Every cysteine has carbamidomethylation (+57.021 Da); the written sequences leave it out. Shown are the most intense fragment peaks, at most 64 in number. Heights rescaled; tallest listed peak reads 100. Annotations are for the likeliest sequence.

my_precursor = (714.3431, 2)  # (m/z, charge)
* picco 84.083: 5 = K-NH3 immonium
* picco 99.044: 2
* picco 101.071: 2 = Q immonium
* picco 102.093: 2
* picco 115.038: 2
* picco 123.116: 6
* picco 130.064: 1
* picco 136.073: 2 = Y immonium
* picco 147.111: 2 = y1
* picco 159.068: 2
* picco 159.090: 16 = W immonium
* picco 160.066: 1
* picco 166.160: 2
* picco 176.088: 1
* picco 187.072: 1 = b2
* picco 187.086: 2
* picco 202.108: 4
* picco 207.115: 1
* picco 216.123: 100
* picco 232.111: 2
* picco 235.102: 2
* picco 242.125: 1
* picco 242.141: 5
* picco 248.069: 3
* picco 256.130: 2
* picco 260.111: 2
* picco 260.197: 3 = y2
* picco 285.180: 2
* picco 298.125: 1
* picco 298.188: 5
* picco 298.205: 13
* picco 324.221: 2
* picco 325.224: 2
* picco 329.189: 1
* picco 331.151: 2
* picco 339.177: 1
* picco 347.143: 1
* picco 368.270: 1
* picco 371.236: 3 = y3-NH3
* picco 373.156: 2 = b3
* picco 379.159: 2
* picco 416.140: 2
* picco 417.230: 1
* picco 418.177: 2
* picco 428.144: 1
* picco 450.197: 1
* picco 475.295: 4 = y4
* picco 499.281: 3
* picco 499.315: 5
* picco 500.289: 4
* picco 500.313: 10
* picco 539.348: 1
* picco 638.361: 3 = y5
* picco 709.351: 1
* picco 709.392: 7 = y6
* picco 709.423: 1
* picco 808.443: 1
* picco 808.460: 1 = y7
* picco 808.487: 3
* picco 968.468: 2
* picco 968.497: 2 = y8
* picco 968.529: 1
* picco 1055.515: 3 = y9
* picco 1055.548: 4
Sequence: GEWSCVAYSQLK, probability 0.99
Formula: C63H94N16O20S
Monoisotopic mass: 1426.6551 Da
Precursor mass error: +11.6 ppm
Matched intensity: 20%
Bonds covered: 9 of 11
Measured neutral mass: 1426.672 Da

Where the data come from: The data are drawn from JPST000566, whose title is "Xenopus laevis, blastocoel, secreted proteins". Source species: Xenopus laevis. The protease here was trypsin.